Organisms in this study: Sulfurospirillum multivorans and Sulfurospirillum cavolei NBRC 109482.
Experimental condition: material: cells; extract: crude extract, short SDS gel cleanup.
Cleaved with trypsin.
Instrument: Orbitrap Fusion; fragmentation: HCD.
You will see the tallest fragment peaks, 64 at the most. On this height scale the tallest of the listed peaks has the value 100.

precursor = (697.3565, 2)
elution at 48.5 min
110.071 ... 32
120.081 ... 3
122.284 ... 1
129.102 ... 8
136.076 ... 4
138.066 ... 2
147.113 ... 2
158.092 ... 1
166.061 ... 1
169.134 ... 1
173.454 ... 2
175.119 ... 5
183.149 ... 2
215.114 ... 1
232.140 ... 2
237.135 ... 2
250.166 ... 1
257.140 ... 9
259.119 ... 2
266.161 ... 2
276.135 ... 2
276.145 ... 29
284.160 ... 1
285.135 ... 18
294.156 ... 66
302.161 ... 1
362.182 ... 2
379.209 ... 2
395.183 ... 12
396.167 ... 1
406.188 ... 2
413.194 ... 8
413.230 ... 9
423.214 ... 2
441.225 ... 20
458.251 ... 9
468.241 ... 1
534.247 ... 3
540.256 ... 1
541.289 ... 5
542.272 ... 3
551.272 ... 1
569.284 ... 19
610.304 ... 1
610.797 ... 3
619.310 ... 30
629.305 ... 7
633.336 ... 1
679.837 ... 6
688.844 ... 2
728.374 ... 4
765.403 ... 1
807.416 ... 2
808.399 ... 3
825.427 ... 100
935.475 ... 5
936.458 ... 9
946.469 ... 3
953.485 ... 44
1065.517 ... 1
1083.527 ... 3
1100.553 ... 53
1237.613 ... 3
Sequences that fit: {"GVHFQPVSYFGR": "99%"}
Modified residues: none
Formula: C66H92N18O16
Monoisotopic mass: 1392.6939 Da
Backbone bonds with an ion: 10 of 11
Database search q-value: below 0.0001
Precursor neutral mass: 1392.698 Da
Residues the ladder does not order: G1-V2
Ion assignments:
110.071  imm(H)
120.081  imm(F)
129.102  a2
136.076  imm(Y)
158.092  y1-NH3
175.119  y1
215.114  y2-NH3
232.140  y2
237.135  VH internal
257.140  HF-CO internal
266.161  a3
276.135  FQ internal
276.145  b3-H2O
284.160  PVS internal
285.135  HF internal
294.156  b3
362.182  y3-NH3
379.209  y3
413.194  HFQ internal
413.230  a4
423.214  b4-H2O
441.225  b4
468.241  y8-H2O 2+
541.289  a5
542.272  y4
551.272  b5-H2O
569.284  b5
610.304  b11 2+
610.797  y10-NH3 2+
619.310  y10 2+
629.305  y5
688.844  precursor-NH3 2+
728.374  y6
765.403  b7
807.416  y7-H2O
808.399  y7-NH3
825.427  y7
935.475  y8-H2O
936.458  y8-NH3
953.485  y8
1083.527  y9-NH3
1100.553  y9
1237.613  y10